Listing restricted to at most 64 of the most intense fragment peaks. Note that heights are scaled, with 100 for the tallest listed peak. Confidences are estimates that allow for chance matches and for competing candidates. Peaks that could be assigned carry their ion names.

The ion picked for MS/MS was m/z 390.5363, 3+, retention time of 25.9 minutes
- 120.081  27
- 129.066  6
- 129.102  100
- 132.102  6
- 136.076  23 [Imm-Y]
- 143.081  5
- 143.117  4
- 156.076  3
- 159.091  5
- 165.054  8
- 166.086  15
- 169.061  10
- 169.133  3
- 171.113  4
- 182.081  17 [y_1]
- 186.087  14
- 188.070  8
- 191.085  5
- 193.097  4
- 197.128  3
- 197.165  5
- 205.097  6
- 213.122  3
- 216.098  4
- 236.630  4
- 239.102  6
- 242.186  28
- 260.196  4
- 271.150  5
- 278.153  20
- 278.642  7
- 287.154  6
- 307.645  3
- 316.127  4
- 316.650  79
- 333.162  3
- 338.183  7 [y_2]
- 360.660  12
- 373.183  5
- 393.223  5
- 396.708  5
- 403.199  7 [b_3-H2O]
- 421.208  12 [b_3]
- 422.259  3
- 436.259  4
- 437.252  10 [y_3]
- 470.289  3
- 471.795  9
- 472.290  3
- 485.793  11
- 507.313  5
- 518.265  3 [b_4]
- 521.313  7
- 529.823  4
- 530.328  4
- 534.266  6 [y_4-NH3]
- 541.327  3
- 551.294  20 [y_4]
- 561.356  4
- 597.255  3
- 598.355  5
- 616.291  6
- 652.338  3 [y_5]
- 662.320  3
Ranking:
1. KYEPTNVRY (0.99)
Theoretical neutral mass: 1168.5877 Da
Intensity explained: 17%
Protein match: General transcription factor 3C polypeptide 3 (GTF3C3, Q9Y5Q9)
Location: 245-253
Stretches of unproven order: K1-E3

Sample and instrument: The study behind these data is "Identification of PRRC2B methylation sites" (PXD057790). Derived from Homo sapiens. Conditions of this sample: strain: HEK 293T; extract: chymotrypsin digest. The peptides come from proteins digested with chymotrypsin. Instrument: Q Exactive, HCD.